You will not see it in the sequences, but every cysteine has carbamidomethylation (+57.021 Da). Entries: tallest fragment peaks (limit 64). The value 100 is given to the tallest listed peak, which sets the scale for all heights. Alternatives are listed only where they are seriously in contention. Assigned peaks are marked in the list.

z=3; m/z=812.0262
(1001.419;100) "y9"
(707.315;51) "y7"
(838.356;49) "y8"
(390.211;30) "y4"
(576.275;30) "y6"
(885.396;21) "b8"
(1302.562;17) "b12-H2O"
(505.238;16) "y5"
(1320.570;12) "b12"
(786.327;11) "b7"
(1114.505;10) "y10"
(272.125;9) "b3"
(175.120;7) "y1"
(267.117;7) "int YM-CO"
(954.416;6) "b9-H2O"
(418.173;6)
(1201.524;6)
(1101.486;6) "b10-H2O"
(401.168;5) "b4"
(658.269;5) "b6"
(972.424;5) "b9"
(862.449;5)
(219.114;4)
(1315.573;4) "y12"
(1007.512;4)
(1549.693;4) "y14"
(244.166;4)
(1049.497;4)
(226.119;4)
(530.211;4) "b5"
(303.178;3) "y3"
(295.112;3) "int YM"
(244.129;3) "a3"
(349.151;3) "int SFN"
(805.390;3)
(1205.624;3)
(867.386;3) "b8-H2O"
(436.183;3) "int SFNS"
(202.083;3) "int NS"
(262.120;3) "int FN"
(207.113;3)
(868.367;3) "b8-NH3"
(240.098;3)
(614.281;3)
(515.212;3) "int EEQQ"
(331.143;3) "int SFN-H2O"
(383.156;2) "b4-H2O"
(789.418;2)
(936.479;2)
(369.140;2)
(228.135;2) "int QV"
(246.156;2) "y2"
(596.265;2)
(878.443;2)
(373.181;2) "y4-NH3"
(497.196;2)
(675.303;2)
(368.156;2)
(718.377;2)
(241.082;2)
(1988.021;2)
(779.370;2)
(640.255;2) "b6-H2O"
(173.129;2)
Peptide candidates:
1. DGVEEQQVSFNSIYMMADSGAR - 0.99
Modified residues: none; Calculated monoisotopic mass: 2433.0577 Da; Mass error: -0.4 ppm; Share of listed intensity explained: 85%; Protein: DNA-directed RNA polymerase subunit beta' (rpoC, A0A7H8UAG5); Organism: Enterobacter cloacae; Observed mass: 2433.057 Da; Stretches of unproven order: D1-V3, N11-S12

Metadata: Organism of origin: Enterobacter cloacae. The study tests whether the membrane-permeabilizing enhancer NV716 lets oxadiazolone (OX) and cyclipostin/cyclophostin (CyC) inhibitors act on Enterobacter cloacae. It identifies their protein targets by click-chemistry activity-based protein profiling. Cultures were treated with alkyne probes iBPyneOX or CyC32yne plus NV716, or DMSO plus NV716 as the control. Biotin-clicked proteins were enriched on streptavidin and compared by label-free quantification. Conditions of this sample: strain: ATCC 23355; material: cell lysate; extract: streptavidin enrichment of click-labelled proteins. The protease used was trypsin. The mass spectrometer was Q Exactive Plus. Multiply charged fragments may be listed at their singly charged m/z, since the data were charge-deconvoluted.